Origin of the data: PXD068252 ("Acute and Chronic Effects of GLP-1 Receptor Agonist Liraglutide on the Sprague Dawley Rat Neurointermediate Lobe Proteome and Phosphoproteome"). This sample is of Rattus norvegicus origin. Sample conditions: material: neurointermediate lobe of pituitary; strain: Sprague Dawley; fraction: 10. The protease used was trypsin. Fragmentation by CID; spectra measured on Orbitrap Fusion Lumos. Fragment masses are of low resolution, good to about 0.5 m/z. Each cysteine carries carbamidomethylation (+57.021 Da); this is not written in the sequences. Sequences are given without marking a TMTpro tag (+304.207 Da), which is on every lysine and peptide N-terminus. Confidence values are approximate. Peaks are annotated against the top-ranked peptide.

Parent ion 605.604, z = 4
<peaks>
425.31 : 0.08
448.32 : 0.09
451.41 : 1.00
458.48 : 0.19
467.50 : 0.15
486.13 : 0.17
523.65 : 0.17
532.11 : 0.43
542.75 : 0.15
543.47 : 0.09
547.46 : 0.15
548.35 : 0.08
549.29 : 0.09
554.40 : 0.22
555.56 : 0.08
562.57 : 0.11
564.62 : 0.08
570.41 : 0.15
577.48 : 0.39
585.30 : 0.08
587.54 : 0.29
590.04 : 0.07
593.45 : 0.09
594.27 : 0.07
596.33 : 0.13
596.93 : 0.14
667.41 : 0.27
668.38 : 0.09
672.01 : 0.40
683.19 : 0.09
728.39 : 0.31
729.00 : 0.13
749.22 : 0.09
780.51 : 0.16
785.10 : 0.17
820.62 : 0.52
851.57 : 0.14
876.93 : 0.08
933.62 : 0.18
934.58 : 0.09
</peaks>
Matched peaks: {"b9 2+": 820.62, "b6 2+": 672.01, "b7 2+": 728.39, "y5": 667.41, "y4": 554.40, "b11 2+": 933.62, "b8 2+": 785.10, "y6": 780.51, "y7": 851.57, "b10 2+": 876.93, "y4 iso1": 555.56, "y3": 425.31, "y12 3+": 590.04}
Call: EMSKEELLAILELHR
Assignment confidence: 0.99
Molecular formula: C95[13C]14H185N23[15N]4O31S
Share of listed intensity explained: 36%
Bonds covered: 8 of 14
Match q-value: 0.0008
Source protein: Two pore calcium channel protein 1 (Tpcn1, Q9WTN5)
Protein positions: 715-729
Protein's organism: Rattus norvegicus